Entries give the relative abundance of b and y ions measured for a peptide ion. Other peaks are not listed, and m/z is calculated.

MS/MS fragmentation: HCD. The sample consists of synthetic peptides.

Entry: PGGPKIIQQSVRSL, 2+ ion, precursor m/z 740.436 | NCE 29
155.081 7 b2
212.103 14 b3
219.134 2 y2
309.156 6 b4
375.235 10 y3
437.251 43 b5
474.303 8 y4
503.788 2 b10++
550.335 31 b6
561.336 16 y5
586.362 4 y10++
631.372 32 b12++
634.888 37 y11++
663.419 69 b7
674.888 14 b13++
689.394 21 y6
691.909 57 y13++
791.477 11 b8
817.453 53 y7
919.536 6 b9
930.537 100 y8
1006.568 4 b10
1043.621 46 y9
1105.636 3 b11
1171.716 7 y10
1268.769 5 y11
1325.790 4 y12
1382.811 6 y13

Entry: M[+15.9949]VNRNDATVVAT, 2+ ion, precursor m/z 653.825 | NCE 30
120.066 10 y1
191.103 19 y2
247.111 2 b2
290.171 5 y3
373.666 8 b6++
409.185 15 b7++
459.709 59 b8++
509.243 14 b9++
558.777 8 b10++
746.325 5 b6
817.362 14 b7
918.410 58 b8
1017.478 100 b9
1116.547 28 b10

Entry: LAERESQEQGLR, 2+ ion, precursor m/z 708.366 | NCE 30
175.119 88 y1
185.128 29 b2
288.203 5 y2
314.171 8 b3
345.224 20 y3
470.272 32 b4
473.283 100 y4
536.257 8 b9++
551.784 88 y9++
564.768 7 b10++
599.315 22 b5
602.326 19 y5
616.305 9 y10++
651.823 19 y11++
730.384 6 y6
814.405 19 b7
817.416 57 y7
943.448 89 b8
946.459 58 y8
1071.506 32 b9
1128.528 29 b10
1241.612 51 b11

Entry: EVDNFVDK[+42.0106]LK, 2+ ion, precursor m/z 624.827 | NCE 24
147.113 21 y1
229.118 21 b2
260.197 14 y2
344.145 3 b3
396.237 2 y6++
430.302 13 y3
453.258 5 y7++
458.188 4 b4
510.772 7 y8++
545.329 91 y4
560.306 3 y9++
605.257 12 b5
644.398 100 y5
704.325 2 b6
791.466 40 y6
819.352 2 b7
905.509 21 y7
989.457 1 b8
1020.536 80 y8
1102.542 2 b9
1119.604 1 y9

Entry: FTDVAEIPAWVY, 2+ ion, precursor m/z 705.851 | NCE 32
182.081 95 y1
249.123 23 b2
281.150 72 y2
364.150 60 b3
463.219 30 b4
534.256 24 b5
635.319 68 y5
663.298 100 b6
748.403 34 y6
776.383 97 b7
873.435 10 b8
944.472 46 b9
1130.552 16 b10

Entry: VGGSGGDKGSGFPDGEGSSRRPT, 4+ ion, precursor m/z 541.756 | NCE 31
157.097 7 b2
214.119 2 b3
380.707 3 y7++
386.855 9 y11+++
473.739 17 y9++
531.252 3 y10++
545.601 2 y16+++
579.779 19 y11++
602.950 2 y18+++
621.958 9 y19+++
650.968 8 y20+++
669.975 33 y21+++
681.823 3 y13++
682.319 2 b22+++
688.982 100 y22+++
725.339 2 y14++
753.850 9 y15++
817.898 1 y16++
859.390 1 b11

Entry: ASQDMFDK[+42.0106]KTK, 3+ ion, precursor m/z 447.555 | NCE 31
147.113 30 y1
159.076 43 b2
248.160 38 y2
273.684 37 y4++
287.135 1 b3
331.198 10 y5++
376.255 25 y3
402.162 6 b4
404.732 44 y6++
470.252 41 y7++
527.766 56 y8++
546.361 64 y4
591.795 13 y9++
635.311 49 y10++
661.388 82 y5
808.456 100 y6
939.497 42 y7
1054.524 59 y8

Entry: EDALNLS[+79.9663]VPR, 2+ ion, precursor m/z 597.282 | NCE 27
175.119 22 y1
245.077 35 b2
272.172 100 y2
316.114 70 b3
371.240 19 y3
383.186 38 y6++
429.198 14 b4
439.728 13 y7++
538.238 54 y4
651.323 19 y5
656.325 12 b6
765.365 82 y6
878.450 31 y7
949.487 20 y8

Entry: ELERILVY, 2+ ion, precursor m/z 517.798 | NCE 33
182.081 100 y1
243.134 3 b2
281.150 27 y2
321.184 5 b5++
377.727 2 b6++
528.278 20 b4
641.362 35 b5
663.419 6 y5
754.446 91 b6
792.461 30 y6
853.514 60 b7
905.545 4 y7

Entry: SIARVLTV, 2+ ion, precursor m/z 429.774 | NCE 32
118.086 18 y1
201.123 15 b2
219.134 24 y2
264.169 1 b5++
428.262 17 b4
527.330 21 b5
587.388 5 y5
640.414 43 b6
658.425 100 y6
741.462 14 b7
771.509 2 y7

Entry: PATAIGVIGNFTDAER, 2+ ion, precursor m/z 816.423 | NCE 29
169.097 10 b2
175.119 5 y1
270.145 18 b3
341.182 45 b4
375.199 9 y3
454.266 21 b5
490.226 2 y4
511.287 11 b6
591.273 3 y5
610.356 16 b7
723.440 7 b8
738.342 5 y6
852.385 8 y7
909.406 53 y8
1022.490 54 y9
1121.559 15 y10
1178.580 100 y11
1291.664 24 y12
1362.701 10 y13
1463.749 5 y14

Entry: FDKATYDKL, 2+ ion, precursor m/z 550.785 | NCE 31
132.102 44 y1
260.197 74 y2
263.103 38 b2
375.224 37 y3
419.737 82 y7++
462.235 53 b4
477.251 34 y8++
538.287 37 y4
563.282 35 b5
639.335 63 y5
710.372 100 y6
726.346 33 b6
838.467 59 y7
841.373 71 b7
953.494 48 y8

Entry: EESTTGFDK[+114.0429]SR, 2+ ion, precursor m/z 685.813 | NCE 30
175.119 5 y1
259.092 22 b2
262.151 11 y2
346.124 5 b3
383.696 2 y5++
412.206 2 y6++
447.172 1 b4
462.730 12 y7++
504.289 18 y3
513.254 4 y8++
556.770 10 y9++
619.316 33 y4
621.291 2 y10++
766.384 27 y5
823.406 100 y6
924.453 64 y7
1025.501 23 y8
1112.533 36 y9

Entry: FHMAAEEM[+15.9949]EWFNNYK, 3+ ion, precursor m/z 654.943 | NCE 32
147.113 22 y1
285.135 70 b2
310.176 24 y2
343.169 3 y5++
344.150 3 b6++
416.175 32 b3
424.219 22 y3
436.208 4 y6++
482.189 8 b8++
487.212 19 b4
538.262 52 y4
558.249 29 b5
574.247 16 y8++
639.750 3 b10++
685.330 100 y5
687.292 33 b6
703.290 18 y10++
816.334 56 b7
871.410 63 y6
963.370 17 b8
1000.452 29 y7
1092.412 23 b9
1147.488 3 y8
1278.492 3 b10